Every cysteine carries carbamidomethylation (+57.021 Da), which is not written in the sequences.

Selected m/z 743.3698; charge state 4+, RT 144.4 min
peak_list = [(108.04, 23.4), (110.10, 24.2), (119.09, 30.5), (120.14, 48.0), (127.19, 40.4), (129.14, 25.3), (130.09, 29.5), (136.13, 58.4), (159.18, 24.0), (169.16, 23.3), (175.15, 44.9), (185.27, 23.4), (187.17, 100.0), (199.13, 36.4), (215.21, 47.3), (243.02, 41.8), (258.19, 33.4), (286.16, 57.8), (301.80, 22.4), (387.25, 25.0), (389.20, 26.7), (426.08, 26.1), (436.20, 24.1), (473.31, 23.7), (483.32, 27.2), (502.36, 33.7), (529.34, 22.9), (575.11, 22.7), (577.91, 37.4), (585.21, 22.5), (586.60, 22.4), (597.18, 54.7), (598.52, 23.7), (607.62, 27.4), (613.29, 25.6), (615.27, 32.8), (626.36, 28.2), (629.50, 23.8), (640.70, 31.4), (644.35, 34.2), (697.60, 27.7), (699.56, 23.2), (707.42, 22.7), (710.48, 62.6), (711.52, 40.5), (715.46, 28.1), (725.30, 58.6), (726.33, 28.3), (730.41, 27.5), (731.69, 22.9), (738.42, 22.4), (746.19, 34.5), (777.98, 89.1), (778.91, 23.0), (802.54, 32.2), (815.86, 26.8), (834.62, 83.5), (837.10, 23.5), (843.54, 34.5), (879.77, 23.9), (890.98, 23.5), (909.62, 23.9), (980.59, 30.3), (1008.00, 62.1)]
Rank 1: VWTDEESNQTIIAGM(ox)GELHLDIIVDR [near certain, 99%]
Precursor mass error: +2.0 ppm
Matched intensity: 28%
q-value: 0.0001
Measured neutral mass: 2969.450 Da
Assignments: y1 (175.15) | y3 (389.20) | y4 (502.36) | y5 (615.27) | y6 (730.41) | y7 (843.54) | y8 (980.59) | y14++ (777.98) | y15++ (834.62) | y16++ (890.98) | b2 (286.16) | b3 (387.25) | b5-H2O (613.29) | a2 (258.19) | Imm-H (110.10) | Imm-W (159.18)

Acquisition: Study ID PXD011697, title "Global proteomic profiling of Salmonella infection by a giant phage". The analysed material came from Salmonella phage SPN3US. Conditions of this sample: material: cells; medium: M9CA medium with glucose. The proteins had been digested by trypsin. Instrument | Orbitrap Fusion Lumos. Fragment m/z values are accurate only to about 0.5.